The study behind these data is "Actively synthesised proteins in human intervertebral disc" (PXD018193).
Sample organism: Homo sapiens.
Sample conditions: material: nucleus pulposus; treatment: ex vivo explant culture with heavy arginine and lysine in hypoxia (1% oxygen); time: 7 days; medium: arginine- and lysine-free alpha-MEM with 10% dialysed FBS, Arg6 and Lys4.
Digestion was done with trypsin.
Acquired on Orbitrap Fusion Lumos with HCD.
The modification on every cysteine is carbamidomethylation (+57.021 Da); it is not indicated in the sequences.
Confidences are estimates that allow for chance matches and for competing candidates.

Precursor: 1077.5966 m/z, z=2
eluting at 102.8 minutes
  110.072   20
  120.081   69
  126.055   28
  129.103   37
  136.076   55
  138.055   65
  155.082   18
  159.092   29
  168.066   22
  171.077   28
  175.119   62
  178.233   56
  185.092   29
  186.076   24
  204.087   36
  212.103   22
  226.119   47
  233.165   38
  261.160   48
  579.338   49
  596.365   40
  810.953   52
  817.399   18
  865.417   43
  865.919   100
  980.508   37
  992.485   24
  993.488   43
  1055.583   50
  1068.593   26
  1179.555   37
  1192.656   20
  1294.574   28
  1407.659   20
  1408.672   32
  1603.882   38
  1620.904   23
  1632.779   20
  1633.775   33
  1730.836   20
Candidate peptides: {"FLATTPNSLLVSWQPPRAR": "60%"}
Fragment ions:
immonium F: 120.081
y(1): 175.119
y(14)^2: 810.953
y(5)-NH3: 579.338
b(2): 261.160
y(5): 596.365
a(2): 233.165
y(14)-NH3: 1603.882
y(8)-NH3: 980.508
immonium W: 159.092
parent-H2O^2: 1068.593
y(14): 1620.904
y(10)-NH3: 1192.656